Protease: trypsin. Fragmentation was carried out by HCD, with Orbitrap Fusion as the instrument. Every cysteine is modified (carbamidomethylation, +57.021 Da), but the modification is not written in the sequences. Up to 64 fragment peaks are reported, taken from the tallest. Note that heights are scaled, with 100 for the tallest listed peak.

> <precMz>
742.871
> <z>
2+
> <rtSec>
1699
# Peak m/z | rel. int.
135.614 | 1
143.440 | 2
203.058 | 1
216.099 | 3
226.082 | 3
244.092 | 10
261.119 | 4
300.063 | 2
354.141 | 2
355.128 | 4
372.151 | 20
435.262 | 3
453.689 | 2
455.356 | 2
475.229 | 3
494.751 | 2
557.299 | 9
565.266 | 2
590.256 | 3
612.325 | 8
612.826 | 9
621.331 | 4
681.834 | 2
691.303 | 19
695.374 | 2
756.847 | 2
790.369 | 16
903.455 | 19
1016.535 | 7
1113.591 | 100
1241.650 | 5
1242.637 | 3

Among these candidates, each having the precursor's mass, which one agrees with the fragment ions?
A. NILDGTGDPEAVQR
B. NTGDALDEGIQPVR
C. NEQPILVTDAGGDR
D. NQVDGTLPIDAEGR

C fits best.

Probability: 99%
Matched peaks: 1113.59 is y11, 372.15 is b3, 903.46 is y9, 691.30 is y7, 790.37 is y8, 244.09 is b2, 612.83 is y12-H2O++ isotope, 557.30 is y11++, 612.33 is y12-H2O++, 1016.54 is y10, 1241.65 is y12, 621.33 is y12++, 355.13 is b3-NH3, 216.10 is a2, 475.23 is y5, 590.26 is y6, 226.08 is b2-H2O, 565.27 is b5-NH3, 695.37 is b6, 354.14 is b3-H2O